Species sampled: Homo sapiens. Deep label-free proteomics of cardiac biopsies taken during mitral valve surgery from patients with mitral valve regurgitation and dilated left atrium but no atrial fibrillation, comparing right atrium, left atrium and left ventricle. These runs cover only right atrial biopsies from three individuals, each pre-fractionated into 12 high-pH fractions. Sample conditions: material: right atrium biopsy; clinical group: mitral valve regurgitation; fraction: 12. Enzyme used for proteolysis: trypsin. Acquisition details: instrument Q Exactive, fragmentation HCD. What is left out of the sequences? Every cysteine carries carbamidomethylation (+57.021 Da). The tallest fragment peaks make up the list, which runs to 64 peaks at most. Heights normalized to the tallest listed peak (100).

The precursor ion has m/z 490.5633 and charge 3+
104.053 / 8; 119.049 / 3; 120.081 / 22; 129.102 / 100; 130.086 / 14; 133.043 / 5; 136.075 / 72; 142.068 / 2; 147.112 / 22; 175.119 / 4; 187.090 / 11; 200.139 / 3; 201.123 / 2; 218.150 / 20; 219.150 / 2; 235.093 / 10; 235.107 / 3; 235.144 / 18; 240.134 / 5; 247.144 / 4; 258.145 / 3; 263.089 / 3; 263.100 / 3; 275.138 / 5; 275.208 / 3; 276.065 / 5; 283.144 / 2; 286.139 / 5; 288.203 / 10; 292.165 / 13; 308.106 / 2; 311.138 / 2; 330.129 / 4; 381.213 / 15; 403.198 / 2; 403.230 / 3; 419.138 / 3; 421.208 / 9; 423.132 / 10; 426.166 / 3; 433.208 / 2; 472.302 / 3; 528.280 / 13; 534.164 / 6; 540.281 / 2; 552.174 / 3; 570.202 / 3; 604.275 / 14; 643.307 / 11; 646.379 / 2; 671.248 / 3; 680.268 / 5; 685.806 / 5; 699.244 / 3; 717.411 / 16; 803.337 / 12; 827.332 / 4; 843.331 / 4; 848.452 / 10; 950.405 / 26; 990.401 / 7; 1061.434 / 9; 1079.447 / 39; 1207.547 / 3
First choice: VYKEFCDFYAK (near certain)
Elemental formula: C70H96N14O19S | Monoisotopic mass: 1468.6697 Da | Mass error: -1.1 ppm | Share of listed intensity explained: 77% | Cleavages seen: 10 of 10 | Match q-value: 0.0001 | Neutral mass: 1468.668 Da | Residues the ladder does not order: none
Annotated peaks: Imm-F (120.081), y1-H2O (129.102), y1-NH3 (130.086), Imm-C(cam) (133.043), Imm-Y (136.075), y1 (147.112), y2-H2O (200.139), y2-NH3 (201.123), y2 (218.150), int. YA (235.107), a2 (235.144), int. KE-H2O (240.134), int. KE (258.145), int. DF (263.100), int. CD (276.065), int. FY-CO (283.144), int. YK (292.165), int. FC (308.106), int. FY (311.138), y3 (381.213), int. YKE-H2O (403.198), int. YKE (421.208), int. FCD (423.132), int. DFY (426.166), y4 (528.280), int. EFCD (552.174), int. FCDF (570.202), y9 2+ (604.275), y5 (643.307), y10 2+ (685.806), y6 (803.337), y7 (950.405), y8-H2O (1061.434), y8 (1079.447), y9 (1207.547)